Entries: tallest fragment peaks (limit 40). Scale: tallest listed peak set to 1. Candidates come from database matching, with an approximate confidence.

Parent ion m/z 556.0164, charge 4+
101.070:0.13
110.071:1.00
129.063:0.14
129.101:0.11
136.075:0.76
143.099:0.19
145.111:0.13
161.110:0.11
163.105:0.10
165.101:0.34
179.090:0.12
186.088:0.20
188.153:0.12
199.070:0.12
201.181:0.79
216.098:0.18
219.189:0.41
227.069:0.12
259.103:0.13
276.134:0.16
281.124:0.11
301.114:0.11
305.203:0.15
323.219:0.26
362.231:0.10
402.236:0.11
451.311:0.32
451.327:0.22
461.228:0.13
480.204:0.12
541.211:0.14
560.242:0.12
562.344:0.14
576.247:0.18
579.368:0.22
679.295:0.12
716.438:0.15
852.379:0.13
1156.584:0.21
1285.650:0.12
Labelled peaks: y1 +K(itraq8) = 451.311, y2 +Q = 579.368, y3 +H = 716.438, y4 2+ +S = 402.236, b2 +FQ = 276.134, b5 +GQD = 576.247, y2-NH3 = 562.344, y7-H2O = 1156.584, y8-NH3 = 1285.650, b2-NH3 = 259.103, int(GQD) = 301.114, imm. Q = 101.070, imm. H = 110.071
Ranking:
#1 FQGQDQSQQQQDSHQK(itraq8): 90%
PTMs: an iTRAQ 8-plex tag on K16
Theoretical neutral mass: 2220.0462 Da
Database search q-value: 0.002
Precursor neutral mass: 2220.036 Da

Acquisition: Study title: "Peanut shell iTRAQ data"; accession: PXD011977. Sampled organism(s): Arachis hypogaea. Sample conditions: run type: fraction series; material: shell; extract: high-pH reversed-phase peptide fraction; itraq channels: mixed treatment conditions. The sample was digested using trypsin. Which instrument? TripleTOF 5600.